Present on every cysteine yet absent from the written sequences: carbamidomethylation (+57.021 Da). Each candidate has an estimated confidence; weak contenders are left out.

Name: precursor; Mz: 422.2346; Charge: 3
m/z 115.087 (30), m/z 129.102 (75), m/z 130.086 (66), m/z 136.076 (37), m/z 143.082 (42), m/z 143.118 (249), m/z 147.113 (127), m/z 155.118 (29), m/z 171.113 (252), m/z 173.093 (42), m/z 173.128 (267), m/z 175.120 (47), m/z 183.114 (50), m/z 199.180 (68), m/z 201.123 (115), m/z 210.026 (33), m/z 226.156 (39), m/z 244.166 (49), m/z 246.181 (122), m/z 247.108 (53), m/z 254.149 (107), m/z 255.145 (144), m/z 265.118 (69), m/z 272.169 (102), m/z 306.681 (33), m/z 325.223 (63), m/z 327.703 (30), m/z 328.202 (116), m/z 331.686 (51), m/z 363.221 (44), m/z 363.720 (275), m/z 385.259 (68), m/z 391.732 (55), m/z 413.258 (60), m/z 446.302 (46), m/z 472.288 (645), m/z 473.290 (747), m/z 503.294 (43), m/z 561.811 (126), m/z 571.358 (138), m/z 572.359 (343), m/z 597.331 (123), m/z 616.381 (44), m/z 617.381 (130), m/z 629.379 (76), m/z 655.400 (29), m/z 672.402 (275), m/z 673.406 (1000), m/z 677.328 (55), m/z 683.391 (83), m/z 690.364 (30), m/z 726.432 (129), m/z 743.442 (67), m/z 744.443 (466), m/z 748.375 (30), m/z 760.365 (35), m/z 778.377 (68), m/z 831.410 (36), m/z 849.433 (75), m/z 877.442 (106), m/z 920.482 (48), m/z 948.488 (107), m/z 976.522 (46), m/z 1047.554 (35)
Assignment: AALRDYETVVK [probable, 90%]
Molecular formula: C56H93N15O18 | Calculated monoisotopic mass: 1263.6823 Da | Error: -0.3 ppm | Explained intensity: 15% | Backbone bonds with an ion: 7 of 10 | Taxon: Homo sapiens | Neutral mass: 1263.682 Da | Residues whose order the peaks leave open: L3-Y6
Peaks accounted for:
m/z 115.087 (30) (a(2)), m/z 129.102 (75) (y(1)-H2O), m/z 130.086 (66) (y(1)-NH3), m/z 136.076 (37) (imm Y), m/z 143.082 (42) (b(2)), m/z 143.118 (249) (n/a), m/z 147.113 (127) (y(1)), m/z 155.118 (29) (n/a), m/z 171.113 (252) (n/a), m/z 173.093 (42) (n/a), m/z 173.128 (267) (y(3)²⁺), m/z 175.120 (47) (n/a), m/z 183.114 (50) (n/a), m/z 199.180 (68) (n/a), m/z 201.123 (115) (n/a), m/z 210.026 (33) (n/a), m/z 226.156 (39) (n/a), m/z 244.166 (49) (n/a), m/z 246.181 (122) (y(2)), m/z 247.108 (53) (n/a), m/z 254.149 (107) (n/a), m/z 255.145 (144) (b(5)-H2O²⁺), m/z 265.118 (69) (n/a), m/z 272.169 (102) (n/a), m/z 306.681 (33) (n/a), m/z 325.223 (63) (n/a), m/z 327.703 (30) (n/a), m/z 328.202 (116) (n/a), m/z 331.686 (51) (n/a), m/z 363.221 (44) (n/a), m/z 363.720 (275) (n/a), m/z 385.259 (68) (n/a), m/z 391.732 (55) (n/a), m/z 413.258 (60) (n/a), m/z 446.302 (46) (y(4)), m/z 472.288 (645) (n/a), m/z 473.290 (747) (n/a), m/z 503.294 (43) (n/a), m/z 561.811 (126) (y(9)²⁺), m/z 571.358 (138) (n/a), m/z 572.359 (343) (n/a), m/z 597.331 (123) (y(10)²⁺), m/z 616.381 (44) (n/a), m/z 617.381 (130) (n/a), m/z 629.379 (76) (n/a), m/z 655.400 (29) (n/a), m/z 672.402 (275) (n/a), m/z 673.406 (1000) (n/a), m/z 677.328 (55) (n/a), m/z 683.391 (83) (n/a), m/z 690.364 (30) (b(6)), m/z 726.432 (129) (n/a), m/z 743.442 (67) (n/a), m/z 744.443 (466) (n/a), m/z 748.375 (30) (n/a), m/z 760.365 (35) (n/a), m/z 778.377 (68) (n/a), m/z 831.410 (36) (n/a), m/z 849.433 (75) (n/a), m/z 877.442 (106) (n/a), m/z 920.482 (48) (n/a), m/z 948.488 (107) (n/a), m/z 976.522 (46) (n/a), m/z 1047.554 (35) (n/a)

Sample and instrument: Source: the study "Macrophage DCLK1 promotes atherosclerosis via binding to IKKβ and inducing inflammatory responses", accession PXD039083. Species sampled: Homo sapiens. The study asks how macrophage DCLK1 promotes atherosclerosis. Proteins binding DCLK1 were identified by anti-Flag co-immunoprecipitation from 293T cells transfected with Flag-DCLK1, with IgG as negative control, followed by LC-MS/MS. Sample conditions: strain: HEK293T; material: cell lysate immunoprecipitate; genotype: Flag-DCLK1 overexpression; extract: co-immunoprecipitation. Protease: trypsin. Setup: Q Exactive Plus, HCD.